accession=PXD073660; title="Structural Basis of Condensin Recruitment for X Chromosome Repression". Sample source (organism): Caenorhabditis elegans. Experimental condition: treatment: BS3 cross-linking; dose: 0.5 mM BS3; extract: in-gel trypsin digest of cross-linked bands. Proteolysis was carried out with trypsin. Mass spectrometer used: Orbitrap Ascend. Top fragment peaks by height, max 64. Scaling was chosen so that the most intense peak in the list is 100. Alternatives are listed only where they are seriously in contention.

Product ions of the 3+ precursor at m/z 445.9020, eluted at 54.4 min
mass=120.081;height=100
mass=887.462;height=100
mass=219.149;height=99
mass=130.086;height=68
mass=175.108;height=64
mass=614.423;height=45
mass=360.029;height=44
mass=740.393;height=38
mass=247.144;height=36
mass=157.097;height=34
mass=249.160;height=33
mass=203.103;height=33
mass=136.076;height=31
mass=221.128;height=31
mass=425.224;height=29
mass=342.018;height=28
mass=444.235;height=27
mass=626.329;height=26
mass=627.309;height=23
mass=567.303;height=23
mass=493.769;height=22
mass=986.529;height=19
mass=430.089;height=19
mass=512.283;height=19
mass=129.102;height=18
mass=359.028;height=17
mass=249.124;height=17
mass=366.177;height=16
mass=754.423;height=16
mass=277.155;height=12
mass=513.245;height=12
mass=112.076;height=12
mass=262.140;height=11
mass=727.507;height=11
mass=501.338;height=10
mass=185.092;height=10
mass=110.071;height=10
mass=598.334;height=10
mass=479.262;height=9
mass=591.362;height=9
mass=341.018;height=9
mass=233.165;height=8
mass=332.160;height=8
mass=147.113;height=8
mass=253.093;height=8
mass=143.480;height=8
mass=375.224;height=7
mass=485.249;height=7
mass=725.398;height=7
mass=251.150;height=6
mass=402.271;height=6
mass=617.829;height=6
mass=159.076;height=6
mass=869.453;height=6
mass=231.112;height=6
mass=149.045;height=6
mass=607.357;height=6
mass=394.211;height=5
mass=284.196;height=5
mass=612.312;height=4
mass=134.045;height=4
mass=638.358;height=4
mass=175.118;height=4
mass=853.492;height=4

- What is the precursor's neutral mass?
  Neutral mass: 1334.684 Da; formula: (m/z − 1.00728) × 3.

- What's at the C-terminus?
  D (aspartate).

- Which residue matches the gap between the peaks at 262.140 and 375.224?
  The gap equals 113.084 and corresponds to leucine or isoleucine (L/I), which has a residue mass of 113.084.

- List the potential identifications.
  TTFVFLDHLKD
Estimated confidence: 0.99
Close rivals: -

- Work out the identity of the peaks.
  134.045: y1
262.140: y2
375.224: y3
512.283: y4
627.309: y5
740.393: y6
887.462: y7
444.235: y7++
986.529: y8
493.769: y8++
567.303: y9++
617.829: y10++
203.103: b2
869.453: y7-H2O
185.092: b2-H2O
332.160: b3-H2O
175.108: a2
219.149: internal-FV-CO
221.128: internal-TF-CO
231.112: internal-TF-H2O
247.144: internal-FV
249.124: internal-TF
251.150: internal-HL
253.093: internal-DH
366.177: internal-LDH
394.211: internal-FVF
479.262: internal-LDHL
513.245: internal-FLDH
110.071: H immonium
120.081: F immonium

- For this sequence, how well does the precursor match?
  Theory gives m/z 445.9030; the error is then -2.2 ppm.